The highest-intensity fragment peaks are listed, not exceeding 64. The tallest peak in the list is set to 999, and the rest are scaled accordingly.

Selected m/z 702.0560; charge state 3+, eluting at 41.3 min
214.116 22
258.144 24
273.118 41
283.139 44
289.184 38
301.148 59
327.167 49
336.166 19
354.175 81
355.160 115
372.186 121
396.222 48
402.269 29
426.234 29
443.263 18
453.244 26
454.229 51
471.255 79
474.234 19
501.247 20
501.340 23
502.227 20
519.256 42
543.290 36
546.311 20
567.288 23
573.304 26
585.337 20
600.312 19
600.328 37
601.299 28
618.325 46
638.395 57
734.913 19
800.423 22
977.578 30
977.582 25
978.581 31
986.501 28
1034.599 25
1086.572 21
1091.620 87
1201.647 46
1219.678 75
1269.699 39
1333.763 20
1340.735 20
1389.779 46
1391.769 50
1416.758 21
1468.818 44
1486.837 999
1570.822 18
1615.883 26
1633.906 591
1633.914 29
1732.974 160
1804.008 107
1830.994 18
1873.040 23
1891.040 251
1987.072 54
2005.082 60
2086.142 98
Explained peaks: 214.116 (b_2), 258.144 (internal-SAV), 273.118 (internal-NSA), 283.139 (b_3-H2O), 289.184 (y_3), 301.148 (b_3), 354.175 (b_4-H2O), 355.160 (b_4-NH3), 372.186 (b_4), 396.222 (internal-PGLQ), 402.269 (y_4), 443.263 (a_5), 453.244 (b_5-H2O), 454.229 (b_5-NH3), 471.255 (b_5), 501.340 (y_5), 546.311 (y_11(2+)), 600.312 (b_6-H2O), 601.299 (b_6-NH3), 618.325 (b_6), 638.395 (y_6), 734.913 (y_15-H2O(2+)), 977.578 (y_9), 978.581 (y_9 iso1), 1034.599 (y_10), 1091.620 (y_11), 1219.678 (y_12), 1389.779 (y_14), 1468.818 (y_15-H2O), 1486.837 (y_15), 1615.883 (y_16-H2O), 1633.906 (y_16), 1732.974 (y_17), 1804.008 (y_18), 1873.040 (y_19-H2O), 1891.040 (y_19), 1987.072 (y_20-H2O), 2005.082 (y_20)
Candidate sequences:
1. VNSAVFPGLQGGPLEHVIAAK (confidence 99%)
Modifications: none
Calculated mass: 2103.1477 Da
Share of listed intensity explained: 82%
Bond coverage: 15 of 20
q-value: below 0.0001
Source protein: Serine hydroxymethyltransferase (glyA, Q9A8J6)
Location: 258-278
Measured neutral mass: 2103.146 Da

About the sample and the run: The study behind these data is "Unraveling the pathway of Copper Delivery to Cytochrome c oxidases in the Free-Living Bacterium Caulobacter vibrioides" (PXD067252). Sample species: Caulobacter vibrioides NA1000. Sample conditions: strain: NA1000; material: whole cells. The proteins were cleaved with trypsin. The instrument in this experiment was timsTOF Pro.